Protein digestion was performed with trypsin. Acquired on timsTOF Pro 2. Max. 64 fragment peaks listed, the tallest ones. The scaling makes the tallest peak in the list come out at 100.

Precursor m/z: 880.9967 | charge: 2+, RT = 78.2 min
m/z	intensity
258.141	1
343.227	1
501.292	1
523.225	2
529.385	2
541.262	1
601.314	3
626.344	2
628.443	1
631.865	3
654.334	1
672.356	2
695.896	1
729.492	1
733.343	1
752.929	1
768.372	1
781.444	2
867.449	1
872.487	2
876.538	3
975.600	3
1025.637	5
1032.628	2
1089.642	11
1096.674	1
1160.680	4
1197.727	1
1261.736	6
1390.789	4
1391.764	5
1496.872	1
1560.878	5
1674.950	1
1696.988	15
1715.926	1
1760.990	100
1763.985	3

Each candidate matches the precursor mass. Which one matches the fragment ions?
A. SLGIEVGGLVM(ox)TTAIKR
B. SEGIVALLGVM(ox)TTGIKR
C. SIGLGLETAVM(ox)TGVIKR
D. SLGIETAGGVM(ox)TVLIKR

Answer D: SLGIETAGGVM(ox)TVLIKR. Matching the b and y ions to the spectrum gives 5 for A, 0 for B, 4 for C and 15 for D.

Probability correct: 99%
Peak identities:
258.141,b3
529.385,y4
601.314,b6
628.443,y5
654.334,b7-H2O
672.356,b7
695.896,y13^2+
729.492,y6
867.449,b10-H2O
872.487,precursor-NH3^2+
876.538,y7
975.600,y8
1032.628,y9
1089.642,y10
1160.680,y11
1197.727,y12-CH4SO
1261.736,y12
1390.789,y13
1496.872,y15-CH4SO
1560.878,y15
1760.990,precursor